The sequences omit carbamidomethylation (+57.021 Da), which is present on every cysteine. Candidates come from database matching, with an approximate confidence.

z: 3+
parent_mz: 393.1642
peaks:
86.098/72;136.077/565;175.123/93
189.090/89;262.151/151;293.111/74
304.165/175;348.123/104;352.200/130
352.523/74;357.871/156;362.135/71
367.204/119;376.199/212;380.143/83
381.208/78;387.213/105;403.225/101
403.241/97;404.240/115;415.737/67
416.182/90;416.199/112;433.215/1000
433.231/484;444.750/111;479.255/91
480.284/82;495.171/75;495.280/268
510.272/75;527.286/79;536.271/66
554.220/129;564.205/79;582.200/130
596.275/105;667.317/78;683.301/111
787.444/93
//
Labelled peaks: 262.151 [y2 +SR], 376.199 [y3 +N], 433.215 [y4 +G], 596.275 [y5 +Y], 683.301 [y6 +S], 495.171 [b4], 582.200 [b5 +S], 416.182 [y4-NH3], 348.123 [b3-H2O], 293.111 [int YE], 362.135 [int SYE-H2O], 380.143 [int SYE], 136.077 [immonium Y]
First choice: DSYESYGNSR [confident]
Elemental formula: C48H68N14O21
Calculated monoisotopic mass: 1176.4683 Da
Matched intensity: 46%
Backbone bonds with an ion: 5 of 9
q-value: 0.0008
Precursor neutral mass: 1176.471 Da

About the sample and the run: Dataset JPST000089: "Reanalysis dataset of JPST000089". The sample was sourced from Homo sapiens. Digestion was done with trypsin. Acquisition was done on TripleTOF 5600.